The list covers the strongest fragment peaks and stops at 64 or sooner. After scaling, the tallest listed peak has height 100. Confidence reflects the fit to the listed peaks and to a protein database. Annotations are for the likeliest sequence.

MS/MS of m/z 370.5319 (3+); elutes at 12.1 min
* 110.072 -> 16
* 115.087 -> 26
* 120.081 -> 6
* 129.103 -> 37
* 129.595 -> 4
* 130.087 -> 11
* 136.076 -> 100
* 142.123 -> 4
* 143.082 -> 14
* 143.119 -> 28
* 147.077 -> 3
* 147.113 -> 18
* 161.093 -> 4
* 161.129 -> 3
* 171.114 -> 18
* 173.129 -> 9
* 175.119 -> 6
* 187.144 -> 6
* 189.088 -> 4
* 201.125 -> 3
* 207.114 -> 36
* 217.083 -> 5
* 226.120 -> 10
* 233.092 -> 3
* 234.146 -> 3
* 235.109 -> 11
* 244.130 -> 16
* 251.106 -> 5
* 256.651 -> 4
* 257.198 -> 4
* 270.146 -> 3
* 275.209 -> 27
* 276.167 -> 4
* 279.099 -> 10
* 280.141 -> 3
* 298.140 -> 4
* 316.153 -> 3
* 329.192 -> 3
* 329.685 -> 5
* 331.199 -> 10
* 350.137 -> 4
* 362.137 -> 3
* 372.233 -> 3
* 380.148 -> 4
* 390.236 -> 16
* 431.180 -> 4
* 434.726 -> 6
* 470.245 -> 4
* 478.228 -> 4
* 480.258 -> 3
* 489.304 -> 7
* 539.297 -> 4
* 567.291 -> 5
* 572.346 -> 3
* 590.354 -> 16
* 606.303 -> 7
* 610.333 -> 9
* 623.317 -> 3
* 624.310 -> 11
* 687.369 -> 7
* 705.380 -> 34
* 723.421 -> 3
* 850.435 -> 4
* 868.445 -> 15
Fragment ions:
136.076 imm. Y
129.103 y1-H2O
207.114 AY-CO internal
705.380 y6
143.119 a2
275.209 y2
115.087 AA-CO internal
171.114 b2
147.113 y1
244.130 DK internal
590.354 y5
390.236 y3
868.445 y7
143.082 AA internal
235.109 AY internal
130.087 y1-NH3
279.099 YD internal
173.129 TV-CO internal
687.369 y6-H2O
489.304 y4
434.726 y7 2+
251.106 YD-CO internal
217.083 DT internal
470.245 y8 2+
257.198 y2-H2O
380.148 YDT internal
298.140 DTV-H2O internal
189.088 DT-CO internal
350.137 AYD internal
431.180 DTVD internal
129.595 y2-NH3 2+
850.435 y7-H2O
362.137 YDT-H2O internal
316.153 DTV internal
201.125 TV internal
572.346 y5-H2O
ID: VAAYDTVDKK (confidence 0.99)
Molecular formula: C49H80N12O17
Explained intensity: 78%
Cleavages seen: 8 of 9
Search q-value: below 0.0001
Order not shown by the fragments: V1-A2
Looks chimeric with: LTSSIAAHPSK (3+, m/z 371.21): y2 234.146, y3 331.199, y5 539.297, y6 610.333, y7 723.421

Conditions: Digestion enzyme: trypsin. Method used for fragmentation: HCD.